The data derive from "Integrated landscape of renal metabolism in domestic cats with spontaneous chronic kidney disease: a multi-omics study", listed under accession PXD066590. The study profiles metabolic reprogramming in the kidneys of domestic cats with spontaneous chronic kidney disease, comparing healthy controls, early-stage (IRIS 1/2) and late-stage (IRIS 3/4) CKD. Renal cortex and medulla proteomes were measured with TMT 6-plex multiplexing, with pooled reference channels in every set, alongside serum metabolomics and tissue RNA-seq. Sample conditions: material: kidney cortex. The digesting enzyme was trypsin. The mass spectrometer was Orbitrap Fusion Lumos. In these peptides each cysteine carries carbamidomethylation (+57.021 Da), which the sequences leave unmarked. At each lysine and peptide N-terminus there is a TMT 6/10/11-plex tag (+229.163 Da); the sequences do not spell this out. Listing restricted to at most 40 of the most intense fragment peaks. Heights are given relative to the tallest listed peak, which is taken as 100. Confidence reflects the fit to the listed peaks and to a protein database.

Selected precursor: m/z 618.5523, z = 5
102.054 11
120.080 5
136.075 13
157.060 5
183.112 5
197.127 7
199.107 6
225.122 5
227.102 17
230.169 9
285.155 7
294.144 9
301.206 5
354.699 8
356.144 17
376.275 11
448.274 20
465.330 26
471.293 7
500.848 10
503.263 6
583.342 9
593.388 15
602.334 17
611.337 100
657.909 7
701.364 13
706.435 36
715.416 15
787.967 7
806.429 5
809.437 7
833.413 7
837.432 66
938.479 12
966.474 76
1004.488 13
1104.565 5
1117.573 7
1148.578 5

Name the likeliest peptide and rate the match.
DGTVLCELINGLYPEGQAPVKK
ID confidence: 99%
Alternative assignments: none

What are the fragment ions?
mz,ion
102.05,immonium E
136.08,immonium Y
230.17,cleaved tag
285.16,int(ING)
376.28,y(1)
465.33,y(4)++
471.29,y(9)+++
500.85,y(5)++
503.26,b(3)
593.39,y(7)++
602.33,b(4)
657.91,y(8)++
706.44,y(9)++
715.42,b(5)
787.97,y(10)++
1004.49,b(7)
1117.57,b(8)

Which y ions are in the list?
y1, y4, y5, y7, y8, y9 and y10.